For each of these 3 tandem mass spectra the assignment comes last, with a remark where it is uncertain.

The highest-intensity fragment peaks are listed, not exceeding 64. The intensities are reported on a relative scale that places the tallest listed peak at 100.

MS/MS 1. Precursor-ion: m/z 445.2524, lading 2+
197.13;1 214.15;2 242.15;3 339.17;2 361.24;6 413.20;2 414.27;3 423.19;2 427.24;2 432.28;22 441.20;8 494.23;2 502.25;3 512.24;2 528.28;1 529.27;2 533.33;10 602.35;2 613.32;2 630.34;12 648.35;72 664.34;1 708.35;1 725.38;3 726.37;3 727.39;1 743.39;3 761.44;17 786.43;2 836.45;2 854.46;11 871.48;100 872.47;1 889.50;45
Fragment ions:
- y2 +K(hib)K, 361.24
- y3 +A, 432.28
- y4 +T, 533.33
- y5 +D, 648.35
- y6 +L, 761.44
- b2 +QL, 242.15
- b6, 743.39
- y3-H2O, 414.27
- y5-H2O, 630.34
- b3-H2O, 339.17
- b4-NH3, 441.20
- b5-NH3, 512.24
- b6-H2O, 725.38
- b6-NH3, 726.37
- a2, 214.15
- precursor, 889.50
- internal DTAK(hib), 502.25
Call: QLDTAK(hib)K (confidence 0.90)
Error: -1.6 ppm
Matched intensity: 61%
Cleavages seen: 6 of 6
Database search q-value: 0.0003
Protein's organism: Mus musculus

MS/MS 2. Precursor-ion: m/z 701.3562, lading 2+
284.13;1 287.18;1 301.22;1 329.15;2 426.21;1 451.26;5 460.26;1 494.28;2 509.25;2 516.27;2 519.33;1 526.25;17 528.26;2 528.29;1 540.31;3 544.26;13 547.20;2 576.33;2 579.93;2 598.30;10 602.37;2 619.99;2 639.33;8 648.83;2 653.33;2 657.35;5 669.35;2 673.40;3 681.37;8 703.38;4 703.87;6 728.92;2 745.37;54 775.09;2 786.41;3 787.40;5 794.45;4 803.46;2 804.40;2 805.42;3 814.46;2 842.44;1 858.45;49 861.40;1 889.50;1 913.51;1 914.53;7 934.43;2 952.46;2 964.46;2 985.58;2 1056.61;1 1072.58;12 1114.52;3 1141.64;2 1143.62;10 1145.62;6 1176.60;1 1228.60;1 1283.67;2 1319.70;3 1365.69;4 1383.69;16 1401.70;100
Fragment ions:
- y3 +YLR, 451.26
- y4 +M(ox), 598.30
- y5 +F, 745.37
- y6 +L, 858.45
- y7 +K(hib), 1072.58
- y8 +A, 1143.62
- b4, 544.26
- b5 +L, 657.35
- b8 +FM(ox)Y, 1114.52
- y5-CH4SO, 681.37
- y6-CH4SO, 794.45
- b4-H2O, 526.25
- b5-H2O, 639.33
- b6-H2O, 786.41
- b7-NH3, 934.43
- a4, 516.27
- precursor-CH4SO++, 669.35
- precursor, 1401.70
Call: EEAK(hib)LFM(ox)YLR (confidence 0.90)
Error: -2.2 ppm
Matched intensity: 72%
Cleavages seen: 7 of 9
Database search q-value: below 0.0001
Protein's organism: Mus musculus

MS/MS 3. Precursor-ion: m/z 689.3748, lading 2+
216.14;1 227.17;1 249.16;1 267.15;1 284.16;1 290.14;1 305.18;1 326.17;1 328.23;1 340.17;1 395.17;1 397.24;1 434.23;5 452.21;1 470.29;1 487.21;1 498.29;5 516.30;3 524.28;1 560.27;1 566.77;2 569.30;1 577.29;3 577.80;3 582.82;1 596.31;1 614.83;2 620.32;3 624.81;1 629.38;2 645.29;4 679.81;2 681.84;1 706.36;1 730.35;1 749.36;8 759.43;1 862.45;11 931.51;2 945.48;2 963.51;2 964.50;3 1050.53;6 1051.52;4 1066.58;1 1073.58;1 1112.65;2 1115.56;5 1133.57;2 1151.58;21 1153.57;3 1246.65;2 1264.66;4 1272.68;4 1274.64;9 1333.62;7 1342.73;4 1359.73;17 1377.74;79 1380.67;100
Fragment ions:
- y3 +ASK, 305.18
- y4 +E, 434.23
- y5 +K(cm), 620.32
- y6 +E, 749.36
- y7 +L, 862.45
- y8 +T, 963.51
- y9 +S, 1050.53
- y10 +T, 1151.58
- y11 +I, 1264.66
- b2 +II, 227.17
- b3 +T, 328.23
- b5 +ST, 516.30
- b6 +L, 629.38
- b9 +EK(cm)E, 1073.58
- y8-H2O, 945.48
- y10-H2O, 1133.57
- y11-H2O, 1246.65
- b4-H2O, 397.24
- b5-H2O, 498.29
Call: IITSTLEK(cm)EASK (confidence 0.75)

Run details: Organism of origin: Mus musculus. For digestion, trypsin was used. The instrument was timsTOF Pro. Fragment m/z values are singly charged equivalents where a charge could be assigned, and as recorded otherwise.